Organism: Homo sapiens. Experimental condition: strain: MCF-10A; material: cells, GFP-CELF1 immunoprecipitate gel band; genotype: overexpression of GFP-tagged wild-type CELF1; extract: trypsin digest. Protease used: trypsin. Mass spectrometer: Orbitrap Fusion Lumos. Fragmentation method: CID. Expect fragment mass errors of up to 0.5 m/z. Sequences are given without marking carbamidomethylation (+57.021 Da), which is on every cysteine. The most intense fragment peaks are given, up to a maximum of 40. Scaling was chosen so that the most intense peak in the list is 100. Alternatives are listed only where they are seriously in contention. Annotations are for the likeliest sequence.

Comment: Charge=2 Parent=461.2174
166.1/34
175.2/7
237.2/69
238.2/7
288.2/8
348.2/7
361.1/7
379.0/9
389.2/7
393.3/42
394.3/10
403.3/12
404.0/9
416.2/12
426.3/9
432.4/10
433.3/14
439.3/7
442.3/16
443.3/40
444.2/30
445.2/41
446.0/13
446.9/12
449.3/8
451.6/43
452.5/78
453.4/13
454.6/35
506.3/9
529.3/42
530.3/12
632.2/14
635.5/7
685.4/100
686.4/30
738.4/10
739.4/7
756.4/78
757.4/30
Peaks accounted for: b7 685.4, p-H2O++ 452.5, b8 756.4, y2 237.2, b5 529.3, y4 393.3, y1 166.1, b7 isotope 686.4, b8 isotope 757.4, b4 416.2, b5 isotope 530.3, b8-H2O 738.4, y4 isotope 394.3, y5 506.3
Call: NGEDLGVAF (98%)
Molecular formula: C40H60N10O15
Monoisotopic mass: 920.4240 Da
Error: -4.0 ppm
Share of listed intensity explained: 59%
Source protein: Heterogeneous nuclear ribonucleoprotein U-like protein 2 (HNRNPUL2, Q1KMD3)
Location: 379-387
Specificity: one end was not made by the enzyme